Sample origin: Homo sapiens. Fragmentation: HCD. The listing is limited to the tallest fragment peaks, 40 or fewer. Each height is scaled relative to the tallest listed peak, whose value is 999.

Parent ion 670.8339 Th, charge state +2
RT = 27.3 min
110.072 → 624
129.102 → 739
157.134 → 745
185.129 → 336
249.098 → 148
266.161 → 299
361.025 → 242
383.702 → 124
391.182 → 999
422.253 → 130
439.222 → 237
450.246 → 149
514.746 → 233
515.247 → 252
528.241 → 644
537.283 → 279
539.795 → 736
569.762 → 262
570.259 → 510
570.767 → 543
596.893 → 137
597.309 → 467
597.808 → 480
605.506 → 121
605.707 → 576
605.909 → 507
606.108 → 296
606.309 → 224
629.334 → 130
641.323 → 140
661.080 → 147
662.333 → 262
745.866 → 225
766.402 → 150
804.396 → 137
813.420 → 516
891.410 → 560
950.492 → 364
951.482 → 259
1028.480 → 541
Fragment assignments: 110.072 imm. H, 157.134 a2, 185.129 b2, 266.161 internal HK, 391.182 y3, 422.253 a4, 450.246 b4, 514.746 y8²⁺, 515.247 y8²⁺ M+1, 528.241 y4, 537.283 b5, 539.795 b9²⁺, 569.762 y9-H2O²⁺, 570.259 y9-NH3²⁺, 597.309 b10²⁺, 597.808 b10²⁺ M+1, 641.323 y5, 662.333 precursor-NH3²⁺, 804.396 y6, 813.420 b7, 891.410 y7, 950.492 b8, 1028.480 y8
ID: ALQHSYLHKDE
Confidence: almost certain
Alternatives: none
PTMs: none; Elemental formula: C59H89N17O19; Theoretical neutral mass: 1339.6521 Da; Precursor mass error: +0.9 ppm; Matched intensity: 67%; Bond coverage: 9 of 10; Protein's organism: Homo sapiens; Precursor neutral mass: 1339.653 Da; Residues whose order the peaks leave open: A1-L2